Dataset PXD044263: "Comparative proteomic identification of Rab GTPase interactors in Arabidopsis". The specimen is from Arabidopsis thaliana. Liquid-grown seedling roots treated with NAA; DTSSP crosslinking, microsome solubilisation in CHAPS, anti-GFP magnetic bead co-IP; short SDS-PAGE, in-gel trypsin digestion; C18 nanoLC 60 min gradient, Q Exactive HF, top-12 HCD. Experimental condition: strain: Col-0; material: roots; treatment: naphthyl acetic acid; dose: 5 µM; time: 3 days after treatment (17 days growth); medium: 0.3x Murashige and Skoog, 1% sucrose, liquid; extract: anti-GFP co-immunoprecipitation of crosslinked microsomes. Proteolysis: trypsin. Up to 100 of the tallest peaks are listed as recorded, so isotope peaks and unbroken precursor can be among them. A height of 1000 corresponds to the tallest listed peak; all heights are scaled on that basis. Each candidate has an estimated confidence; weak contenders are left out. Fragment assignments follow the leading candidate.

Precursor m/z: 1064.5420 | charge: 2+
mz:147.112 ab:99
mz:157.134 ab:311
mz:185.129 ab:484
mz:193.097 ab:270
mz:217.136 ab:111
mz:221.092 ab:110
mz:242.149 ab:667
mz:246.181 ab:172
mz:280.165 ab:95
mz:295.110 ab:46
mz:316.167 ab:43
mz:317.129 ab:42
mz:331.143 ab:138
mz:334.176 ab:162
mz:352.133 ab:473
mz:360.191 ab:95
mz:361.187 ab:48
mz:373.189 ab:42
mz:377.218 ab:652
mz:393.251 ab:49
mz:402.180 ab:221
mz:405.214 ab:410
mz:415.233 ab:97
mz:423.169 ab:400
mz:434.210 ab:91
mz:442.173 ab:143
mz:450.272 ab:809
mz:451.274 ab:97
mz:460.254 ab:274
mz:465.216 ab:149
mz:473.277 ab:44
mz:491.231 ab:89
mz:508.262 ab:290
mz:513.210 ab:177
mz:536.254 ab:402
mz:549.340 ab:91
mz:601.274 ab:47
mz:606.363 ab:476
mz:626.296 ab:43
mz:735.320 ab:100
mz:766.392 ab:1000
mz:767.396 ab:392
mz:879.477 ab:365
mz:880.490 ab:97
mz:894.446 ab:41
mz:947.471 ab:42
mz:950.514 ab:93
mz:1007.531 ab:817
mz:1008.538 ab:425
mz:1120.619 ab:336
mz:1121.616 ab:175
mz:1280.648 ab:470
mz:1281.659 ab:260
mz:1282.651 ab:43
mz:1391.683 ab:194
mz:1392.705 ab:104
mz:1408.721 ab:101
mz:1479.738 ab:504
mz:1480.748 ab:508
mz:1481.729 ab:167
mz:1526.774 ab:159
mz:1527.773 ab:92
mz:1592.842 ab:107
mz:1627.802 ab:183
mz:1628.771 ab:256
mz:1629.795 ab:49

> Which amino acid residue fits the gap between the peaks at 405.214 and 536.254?
A residue mass of 131.040, that of methionine (M), matches the observed gap of 131.040.

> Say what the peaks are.
147.112	y1+
246.181	y2+
393.251	y3+
450.272	y4+
549.340	y5+
606.363	y6+
766.392	y7+
879.477	y8+
950.514	y9+
1007.531	y10+
1120.619	y11+
1280.648	y12+
1408.721	y13+
1479.738	y14+
1592.842	y15+
185.129	b2+
242.149	b3+
405.214	b4+
536.254	b5+
1391.683	y13-NH3+
157.134	a2+
377.218	a4+
508.262	a5+
193.097	GY-CO internal
221.092	GY internal
295.110	YM internal
316.167	MIA internal
317.129	C[+57.0215]GV internal
331.143	C[+57.0215]LG internal
334.176	LGY internal
352.133	GYM internal
361.187	GVGF internal
402.180	QC[+57.0215]L internal
465.216	LGYM internal
451.274	y4+ iso1
767.396	y7+ iso1
1008.538	y10+ iso1
1121.616	y11+ iso1
1281.659	y12+ iso1
1282.651	y12+ iso2
1480.748	y14+ iso1

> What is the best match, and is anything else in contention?
1. ALGYMIAQC[+57.0215]LGAIC[+57.0215]GVGFVK (99%)

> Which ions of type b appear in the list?
b2, b3, b4 and b5.

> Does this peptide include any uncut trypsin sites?
No site was missed.

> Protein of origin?
Aquaporin PIP2-7 (PIP2-7, P93004), residues 118 to 137 (shared; other genes: 1).

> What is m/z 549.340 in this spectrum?
The signal at m/z 549.340 corresponds to y5+, namely the last 5 residues (VGFVK), charge 1+.